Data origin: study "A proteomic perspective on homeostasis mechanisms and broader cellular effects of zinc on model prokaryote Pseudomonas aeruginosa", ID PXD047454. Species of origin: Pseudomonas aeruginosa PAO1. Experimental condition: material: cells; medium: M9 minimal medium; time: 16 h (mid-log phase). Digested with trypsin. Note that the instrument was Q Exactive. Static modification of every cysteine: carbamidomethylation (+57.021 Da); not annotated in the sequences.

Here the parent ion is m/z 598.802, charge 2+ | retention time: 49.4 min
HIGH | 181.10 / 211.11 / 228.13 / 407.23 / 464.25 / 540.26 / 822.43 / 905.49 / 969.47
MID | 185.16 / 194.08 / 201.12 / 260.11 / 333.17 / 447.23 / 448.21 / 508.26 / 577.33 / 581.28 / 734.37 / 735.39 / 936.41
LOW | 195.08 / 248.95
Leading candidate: VQM[Oxidation]SSAIGPYK (confidence 99%)
Chemical formula: C52H85N13O17S; Calculated mass: 1195.5907 Da; Explained intensity: 64%; Bonds covered: 5 of 10; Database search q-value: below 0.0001; Organism: Pseudomonas aeruginosa; Order taken from the database: V1-Q2, S4-A6, P9-K11
Ions assigned: 211.11 b(2)-NH3 | 228.13 b(2) | 407.23 y(3) | 464.25 y(4) | 540.26 y(10)-H2O 2+ | 577.33 y(5) | 822.43 y(8) | 969.47 y(9)